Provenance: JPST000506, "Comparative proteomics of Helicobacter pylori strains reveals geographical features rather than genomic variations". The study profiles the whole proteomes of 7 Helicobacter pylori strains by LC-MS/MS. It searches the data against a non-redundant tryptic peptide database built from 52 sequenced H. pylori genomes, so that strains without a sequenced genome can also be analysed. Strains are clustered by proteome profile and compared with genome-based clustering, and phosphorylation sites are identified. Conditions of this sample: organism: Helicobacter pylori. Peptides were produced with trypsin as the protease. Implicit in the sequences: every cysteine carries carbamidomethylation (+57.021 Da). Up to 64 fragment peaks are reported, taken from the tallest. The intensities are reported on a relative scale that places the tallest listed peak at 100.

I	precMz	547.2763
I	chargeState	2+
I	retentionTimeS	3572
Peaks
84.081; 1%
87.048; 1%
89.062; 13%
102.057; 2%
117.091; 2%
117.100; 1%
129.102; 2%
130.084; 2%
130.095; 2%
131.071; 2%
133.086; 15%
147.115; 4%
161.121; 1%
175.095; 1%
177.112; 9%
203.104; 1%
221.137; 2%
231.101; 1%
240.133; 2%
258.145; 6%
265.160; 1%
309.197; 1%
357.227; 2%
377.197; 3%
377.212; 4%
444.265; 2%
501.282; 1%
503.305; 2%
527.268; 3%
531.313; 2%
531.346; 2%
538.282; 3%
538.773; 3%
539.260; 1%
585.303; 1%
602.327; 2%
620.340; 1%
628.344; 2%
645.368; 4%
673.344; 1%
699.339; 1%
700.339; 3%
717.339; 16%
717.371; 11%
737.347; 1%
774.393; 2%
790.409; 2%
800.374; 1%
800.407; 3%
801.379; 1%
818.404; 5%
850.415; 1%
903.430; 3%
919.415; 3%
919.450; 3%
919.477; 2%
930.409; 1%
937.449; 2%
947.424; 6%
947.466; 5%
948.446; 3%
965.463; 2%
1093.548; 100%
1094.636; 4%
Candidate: RSISGTDTEK, probability 0.99
Molecular formula: C43H76N14O19
Theoretical neutral mass: 1092.5411 Da
Precursor mass error: -2.8 ppm
Matched intensity: 58%
Species: Helicobacter pylori
Neutral mass: 1092.538 Da
Order not fixed by the main ion series: none
Annotation:
1093.548	parent
717.339	b7
258.145	y2-H2O
818.404	b8
147.115	y1
700.339	b7-NH3
919.450	y9-H2O
377.197	y3
538.282	parent-H2O^2+
538.773	parent-NH3^2+
602.327	b6
129.102	y1-H2O
790.409	a8
937.449	y9
130.084	y1-NH3
357.227	b3
444.265	b4
102.057	E immonium
930.409	b9-NH3
501.282	b5
585.303	b6-NH3
801.379	b8-NH3
850.415	y8
800.374	b8-H2O
699.339	b7-H2O
84.081	K-NH3 immonium